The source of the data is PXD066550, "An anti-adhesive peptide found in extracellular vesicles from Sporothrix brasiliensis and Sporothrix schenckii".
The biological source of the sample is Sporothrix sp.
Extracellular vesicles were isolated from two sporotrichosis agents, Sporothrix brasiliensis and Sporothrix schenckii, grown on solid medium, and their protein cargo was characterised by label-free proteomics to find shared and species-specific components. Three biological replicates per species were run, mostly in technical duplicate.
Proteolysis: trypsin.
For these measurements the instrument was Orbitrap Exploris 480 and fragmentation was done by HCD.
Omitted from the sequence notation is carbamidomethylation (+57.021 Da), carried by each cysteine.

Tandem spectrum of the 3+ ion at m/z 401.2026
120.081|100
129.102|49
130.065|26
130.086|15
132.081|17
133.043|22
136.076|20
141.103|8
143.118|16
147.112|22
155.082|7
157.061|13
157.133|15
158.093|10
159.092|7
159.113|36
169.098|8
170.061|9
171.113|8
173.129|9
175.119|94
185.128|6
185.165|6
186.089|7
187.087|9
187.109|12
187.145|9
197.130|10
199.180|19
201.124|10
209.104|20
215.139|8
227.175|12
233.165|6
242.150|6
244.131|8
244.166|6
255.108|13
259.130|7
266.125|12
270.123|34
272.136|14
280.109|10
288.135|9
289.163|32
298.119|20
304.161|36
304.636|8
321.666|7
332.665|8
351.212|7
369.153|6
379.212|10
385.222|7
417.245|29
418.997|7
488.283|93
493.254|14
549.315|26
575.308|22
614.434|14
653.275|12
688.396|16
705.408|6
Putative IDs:
#1 AHGINCFINR - 0.99
Modified residues: only the fixed ones
Formula: C51H80N18O14S
Monoisotopic mass: 1200.5822 Da
Mass error: +3.1 ppm
Intensity explained: 33%
Cleavages seen: 7 of 9
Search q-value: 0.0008
Residues whose order the peaks leave open: A1-H2, F7-I8
Peak identities: 120.081 = immonium F | 133.043 = immonium C(cam) | 158.093 = y1-NH3 | 175.119 = y1 | 209.104 = b2 | 266.125 = b3 | 272.136 = y2-NH3 | 289.163 = y2 | 351.212 = a4 | 379.212 = b4 | 385.222 = y3-NH3 | 493.254 = b5 | 549.315 = y4 | 653.275 = b6